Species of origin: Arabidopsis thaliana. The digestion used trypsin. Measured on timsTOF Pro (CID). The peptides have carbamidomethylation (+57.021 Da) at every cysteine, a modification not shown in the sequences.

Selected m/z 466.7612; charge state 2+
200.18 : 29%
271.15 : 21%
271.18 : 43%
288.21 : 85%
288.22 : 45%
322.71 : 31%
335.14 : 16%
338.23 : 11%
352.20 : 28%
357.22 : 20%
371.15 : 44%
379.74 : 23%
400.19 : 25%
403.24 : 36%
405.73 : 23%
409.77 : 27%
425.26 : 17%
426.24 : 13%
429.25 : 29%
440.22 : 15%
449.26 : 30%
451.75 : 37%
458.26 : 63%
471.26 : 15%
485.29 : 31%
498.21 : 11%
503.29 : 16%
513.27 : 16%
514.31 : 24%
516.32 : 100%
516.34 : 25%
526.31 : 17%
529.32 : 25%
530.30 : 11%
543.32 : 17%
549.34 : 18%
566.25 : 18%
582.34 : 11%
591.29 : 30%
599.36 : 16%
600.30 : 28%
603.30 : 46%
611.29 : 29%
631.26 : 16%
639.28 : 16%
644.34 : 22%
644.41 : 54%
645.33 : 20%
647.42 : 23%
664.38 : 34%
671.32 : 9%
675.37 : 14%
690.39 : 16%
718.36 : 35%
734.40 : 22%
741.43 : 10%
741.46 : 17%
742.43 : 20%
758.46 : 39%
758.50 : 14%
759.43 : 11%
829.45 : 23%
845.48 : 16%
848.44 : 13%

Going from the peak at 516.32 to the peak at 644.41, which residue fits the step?
That is a gap of 128.09, so it matches lysine (K) (residue mass 128.09).

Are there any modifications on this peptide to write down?
No.

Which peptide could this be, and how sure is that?
SSNKLDLR, near certain, 99%

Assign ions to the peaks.
271.18 is y2-NH3; 288.21 is y2; 322.71 is y5(2+); 357.22 is int KLD; 379.74 is y6(2+); 400.19 is b4-NH3; 403.24 is y3; 458.26 is prec-NH3(2+); 471.26 is int NKLD; 513.27 is b5-NH3; 516.32 is y4; 530.30 is b5; 644.41 is y5; 645.33 is b6; 741.43 is y6-NH3; 758.46 is y6; 845.48 is y7

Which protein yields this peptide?
Pre-rRNA-processing ESF1-like protein (At3g01160, Q9MAC6), residues 321 to 328 (shared; other genes: 3).

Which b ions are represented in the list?
b5 and b6.

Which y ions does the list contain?
y2, y3, y4, y5, y6 and y7.